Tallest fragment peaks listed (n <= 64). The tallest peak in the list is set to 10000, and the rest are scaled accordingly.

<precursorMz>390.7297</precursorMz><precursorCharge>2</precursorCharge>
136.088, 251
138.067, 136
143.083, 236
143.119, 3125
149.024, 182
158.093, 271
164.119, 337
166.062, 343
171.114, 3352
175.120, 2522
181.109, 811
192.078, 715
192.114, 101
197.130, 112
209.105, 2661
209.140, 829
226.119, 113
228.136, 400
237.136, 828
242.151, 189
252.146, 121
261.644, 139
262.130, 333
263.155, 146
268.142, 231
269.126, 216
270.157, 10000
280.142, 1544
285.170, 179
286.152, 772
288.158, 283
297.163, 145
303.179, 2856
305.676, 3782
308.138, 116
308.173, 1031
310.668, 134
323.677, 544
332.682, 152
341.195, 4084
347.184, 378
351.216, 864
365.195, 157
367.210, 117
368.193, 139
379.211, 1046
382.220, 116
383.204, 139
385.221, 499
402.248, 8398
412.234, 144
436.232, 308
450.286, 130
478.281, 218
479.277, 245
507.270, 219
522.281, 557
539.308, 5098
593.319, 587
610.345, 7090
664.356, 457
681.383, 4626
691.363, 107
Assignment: VAAHVQR (near certain, 99%)
Modifications: none
Precursor error: +5.9 ppm
Explained intensity: 92%
Bond coverage: 6 of 6
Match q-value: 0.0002
Protein: Filensin (BFSP1, Q12934)
Position in protein: 51-57
Observed mass: 779.445 Da
What each peak is:
136.088, 251 (?)
138.067, 136 (?)
143.083, 236 (internal AA)
143.119, 3125 (a2)
149.024, 182 (?)
158.093, 271 (y1-NH3)
164.119, 337 (?)
166.062, 343 (?)
171.114, 3352 (b2)
175.120, 2522 (y1)
181.109, 811 (internal AH-CO)
192.078, 715 (?)
192.114, 101 (?)
197.130, 112 (?)
209.105, 2661 (internal AH)
209.140, 829 (internal HV-CO)
226.119, 113 (?)
228.136, 400 (internal VQ)
237.136, 828 (internal HV)
242.151, 189 (b3)
252.146, 121 (?)
261.644, 139 (y4-NH3++)
262.130, 333 (?)
263.155, 146 (?)
268.142, 231 (?)
269.126, 216 (?)
270.157, 10000 (y4++)
280.142, 1544 (internal AAH)
285.170, 179 (y2-H2O)
286.152, 772 (y2-NH3)
288.158, 283 (?)
297.163, 145 (y5-NH3++)
303.179, 2856 (y2)
305.676, 3782 (y5++)
308.138, 116 (?)
308.173, 1031 (internal AHV)
310.668, 134 (?)
323.677, 544 (?)
332.682, 152 (y6-NH3++)
341.195, 4084 (y6++)
347.184, 378 (?)
351.216, 864 (a4)
365.195, 157 (internal HVQ)
367.210, 117 (?)
368.193, 139 (?)
379.211, 1046 (b4)
382.220, 116 (prec-NH3++)
383.204, 139 (?)
385.221, 499 (y3-NH3)
402.248, 8398 (y3)
412.234, 144 (?)
436.232, 308 (internal AHVQ)
450.286, 130 (a5)
478.281, 218 (b5)
479.277, 245 (?)
507.270, 219 (?)
522.281, 557 (y4-NH3)
539.308, 5098 (y4)
593.319, 587 (y5-NH3)
610.345, 7090 (y5)
664.356, 457 (y6-NH3)
681.383, 4626 (y6)
691.363, 107 (?)

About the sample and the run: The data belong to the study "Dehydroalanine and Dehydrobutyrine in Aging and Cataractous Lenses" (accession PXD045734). The sample was taken from Homo sapiens. Sample details: material: lens fiber cells; extract: urea-insoluble fraction. Digestion enzyme: trypsin. Spectra were acquired by HCD fragmentation; the instrument was Q Exactive.